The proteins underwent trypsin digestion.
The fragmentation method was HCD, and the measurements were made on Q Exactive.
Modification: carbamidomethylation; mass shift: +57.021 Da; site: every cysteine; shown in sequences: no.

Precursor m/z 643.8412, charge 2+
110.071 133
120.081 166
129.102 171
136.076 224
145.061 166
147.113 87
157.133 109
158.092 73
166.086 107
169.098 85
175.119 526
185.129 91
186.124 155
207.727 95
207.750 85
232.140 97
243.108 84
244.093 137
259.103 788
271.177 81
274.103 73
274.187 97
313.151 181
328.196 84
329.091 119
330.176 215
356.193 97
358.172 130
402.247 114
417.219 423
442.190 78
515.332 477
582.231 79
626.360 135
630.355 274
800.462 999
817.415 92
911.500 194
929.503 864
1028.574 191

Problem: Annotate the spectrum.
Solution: y1 +R (175.119), y2 +V (274.187), y3 +Q (402.247), y4 +I (515.332), y5 +D (630.355), y7 +GL (800.462), y8 +E (929.503), y9 +V (1028.574), b2 +SG (145.061), b3 +N (259.103), b4 +V (358.172), y1-NH3 (158.092), y8-H2O (911.500), a4 (330.176)

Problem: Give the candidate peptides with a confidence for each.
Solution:
1. SGNVEGLDIQVR - confident